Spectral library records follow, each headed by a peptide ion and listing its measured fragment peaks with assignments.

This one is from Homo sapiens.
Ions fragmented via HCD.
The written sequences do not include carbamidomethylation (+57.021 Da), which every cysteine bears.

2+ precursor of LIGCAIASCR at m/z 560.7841
101.072	92	?
102.055	50	?
110.072	191	?
112.087	43	imm(R-17)
116.071	40	?
120.081	100	?
126.055	26	?
127.087	20	?
128.107	129	?
129.066	76	?
129.102	280	?
130.086	125	?
133.043	113	imm(C(cam))
136.076	275	?
143.118	52	int IG-28
147.113	149	?
153.066	22	?
158.093	94	y_1-17
159.077	20	int AS
171.114	31	int IG
173.129	46	?
175.119	334	y_1
181.098	19	?
183.113	20	?
185.092	19	?
185.165	60	?
186.123	25	?
187.108	23	?
187.146	35	?
195.089	42	?
198.088	116	?
199.181	761	a_2
201.124	62	?
210.026	66	?
212.104	43	?
213.087	68	?
218.059	63	int GC
227.176	160	b_2
249.161	24	?
258.145	26	?
269.125	22	?
289.097	181	int GCA
311.171	24	?
316.159	55	?
318.122	67	y_2-17
331.143	26	int IGC
333.189	392	?
387.145	20	?
402.180	51	int IGCA
405.156	49	y_3-17
422.182	60	y_3
476.195	60	y_4-17
493.220	317	y_4
544.274	25	?
606.304	237	y_5
664.307	70	?
675.374	42	?
677.342	297	y_6
715.375	70	?
803.381	62	?
837.369	123	y_7
876.388	22	y_8-18
894.393	999	y_8
1007.479	24	y_9
P(correct): 99%

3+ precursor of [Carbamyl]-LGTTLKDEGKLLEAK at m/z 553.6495
120.081	131	?
129.102	999	a_1
130.086	124	y_1-17
136.075	54	?
147.113	196	y_1
157.097	159	b_1
171.113	81	?
175.119	125	?
185.092	48	?
187.144	82	int TL-28
199.180	73	int LL-28
200.139	47	y_2-18
201.123	49	y_2-17
214.118	91	b_2
215.138	47	int TL
218.150	283	y_2
224.103	38	?
226.154	38	?
227.175	49	int LL
242.113	146	?
242.186	61	int LK
243.134	47	int LE
244.165	72	?
288.202	42	?
311.171	53	?
327.203	46	?
329.181	106	y_3-18
347.193	92	y_3
355.197	44	?
373.207	44	int GTTL
379.742	43	y_7^2
398.202	42	b_4-18
410.245	60	?
435.258	97	y_8-18^2
444.262	38	y_8^2
460.276	129	y_4
521.774	37	?
532.282	43	?
533.309	40	?
544.248	36	?
546.265	39	?
561.129	38	?
565.823	132	y_10^2
573.360	152	y_5
616.328	39	?
622.369	83	y_11^2
671.370	42	?
672.890	140	y_12^2
705.374	60	?
712.341	75	?
723.414	106	y_13^2
742.922	151	y_14-18^2
751.924	233	y_14^2
758.475	62	y_7
772.417	52	b_7
784.458	56	?
795.470	40	?
887.520	72	y_8
913.496	36	?
984.531	51	y_9-18
1002.545	209	y_9
1130.641	125	y_10
1243.723	47	y_11
1285.689	38	?
P(correct): 99%

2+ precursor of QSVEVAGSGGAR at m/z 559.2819
101.071	77	a_1
102.055	77	imm(E)
110.071	31	?
112.087	16	imm(R-17)
126.055	51	?
129.066	26	int AG
129.102	16	?
130.050	23	?
147.076	28	?
147.113	16	?
153.066	17	?
158.092	34	y_1-17
159.112	29	int SV-28
170.092	96	?
171.076	89	?
175.119	96	y_1
180.077	58	?
181.060	20	?
183.112	24	?
187.107	25	int SV
188.103	94	a_2
198.087	223	b_2-18
199.070	53	b_2-17
201.123	59	int VE-28
216.098	176	b_2
229.118	171	int VE
252.134	87	?
270.144	66	?
279.144	63	y_7-18^2
280.128	140	?
297.155	154	b_3-18
298.138	166	b_3-17
315.165	77	b_3
316.147	27	?
328.186	28	int VEV
343.172	19	y_4-17
360.199	67	y_4
381.174	24	?
398.203	22	?
399.185	34	?
409.169	22	?
426.198	144	b_4-18
427.182	253	b_4-17
444.209	59	b_4
447.231	75	y_5
480.247	26	?
486.242	19	y_6-18
487.225	25	y_6-17
498.260	25	?
504.252	573	y_6
525.267	59	b_5-18
526.252	57	b_5-17
541.271	73	?
550.278	790	p-18^2
575.289	999	y_7
596.305	25	b_6-18
597.290	17	b_6-17
674.357	488	y_8
733.435	22	?
785.390	58	y_9-18
803.400	482	y_9
902.467	305	y_10
971.489	19	y_11-18
989.499	101	y_11
P(correct): 99%

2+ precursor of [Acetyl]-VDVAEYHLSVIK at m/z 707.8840
110.072	69	imm(H)
114.092	288	a_1
120.081	110	?
129.103	169	y_1-18
130.087	177	y_1-17
136.076	84	imm(Y)
142.087	335	b_1
147.113	331	y_1
171.113	36	int VA
175.119	55	?
187.108	319	int SV
201.088	64	int AE
215.103	143	int DV
251.152	55	int HL
257.114	759	b_2
260.198	248	y_2
286.140	84	int DVA
300.155	59	int VAE
301.129	34	int YH
328.187	426	a_3
356.182	819	b_3
359.266	35	y_3
415.182	81	int DVAE
427.220	401	b_4
430.172	68	int EYH
430.255	103	y_7^2
446.298	317	y_4
485.770	56	y_8-18^2
501.208	60	int AEYH
530.297	342	y_9^2
550.333	66	?
556.260	172	b_5
559.382	187	y_5
579.832	266	y_10^2
582.306	62	?
614.293	123	?
637.346	221	y_11^2
683.321	62	?
696.441	343	y_6
701.325	100	?
711.349	111	?
713.387	93	?
729.353	32	?
782.389	140	?
800.392	137	?
828.389	70	a_7
856.379	141	b_7
859.507	497	y_7
913.481	153	?
969.465	143	b_8
970.496	65	?
988.547	557	y_8
1038.496	84	b_9-18
1041.584	55	y_9-18
1056.512	112	b_9
1059.586	999	y_9
1060.367	35	?
1127.586	65	?
1137.569	237	b_10-18
1155.571	59	b_10
1158.660	92	y_10
1268.659	99	b_11
1273.682	143	y_11
1274.696	149	?
P(correct): 99%

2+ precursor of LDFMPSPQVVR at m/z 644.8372
101.071	28	imm(Q)
102.055	29	?
104.053	35	imm(M)
110.071	52	?
120.081	532	imm(F)
129.102	52	?
133.127	77	?
136.075	65	?
137.116	38	?
143.118	15	?
157.097	17	int PS-28
159.091	27	?
173.128	19	?
175.118	48	y_1
183.113	17	?
183.149	26	?
185.092	33	int PS
185.127	14	?
185.164	38	?
201.123	48	a_2
203.117	37	?
211.144	16	?
213.159	32	?
215.139	62	?
217.136	17	?
226.118	18	int PQ
228.134	20	int QV
229.117	202	b_2
235.107	16	int DF-28
239.113	35	?
243.133	62	?
248.190	29	?
251.120	43	?
263.102	24	int DF
267.133	15	?
299.686	38	y_5^2
325.185	25	int PQV
338.182	27	?
348.191	19	a_3
376.185	330	b_3
391.728	78	y_7^2
413.218	21	?
431.228	39	?
457.252	15	y_8^2
590.359	44	?
598.366	72	y_5
619.362	38	?
685.400	54	y_6
718.357	17	?
723.418	14	?
725.433	16	?
749.397	20	?
764.426	14	?
782.449	999	y_7
789.961	29	?
800.496	15	?
828.414	31	?
913.489	78	y_8
1060.552	47	y_9
1062.545	16	?
1075.578	15	?
1105.595	51	?
1175.594	25	y_10
1176.582	16	?
P(correct): 99%

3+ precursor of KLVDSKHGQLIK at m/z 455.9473
101.108	40	a_1
110.072	174	imm(H)
120.082	23	?
129.103	999	y_1-18
130.087	242	y_1-17
136.076	90	?
147.113	321	y_1
173.129	19	?
185.165	98	int LV-28
186.088	49	int GQ
187.146	70	y_3^2
197.166	141	?
213.160	41	int LV
216.135	69	int SK
221.129	43	?
225.160	70	b_2-17
231.124	83	?
242.187	48	b_2
260.197	77	y_2
299.172	44	int GQL
341.259	17	b_3
348.215	216	y_6^2
354.878	18	?
357.216	20	?
360.216	20	?
373.280	17	y_3
395.734	16	b_7-18^2
412.262	20	y_7^2
433.248	25	b_8^2
436.230	79	int HGQL
439.262	24	b_4-17
447.742	23	?
450.212	20	?
450.272	361	p-17^3
475.774	22	?
488.766	22	b_9-17^2
489.771	43	?
497.278	20	b_9^2
498.306	18	?
513.293	101	y_9^2
523.304	17	?
531.313	35	?
539.823	51	?
543.319	39	b_5
545.304	49	b_10-17^2
549.313	18	?
553.819	148	b_10^2
558.361	168	y_5
562.826	230	y_10^2
587.856	18	?
596.364	41	?
601.852	18	b_11-17^2
604.324	19	?
610.359	57	b_11^2
619.369	267	y_11^2
652.355	16	?
662.362	17	?
671.410	25	b_6
695.421	155	y_6
766.385	22	?
865.460	75	?
910.538	16	y_8
978.529	77	?
1025.585	45	y_9
P(correct): 99%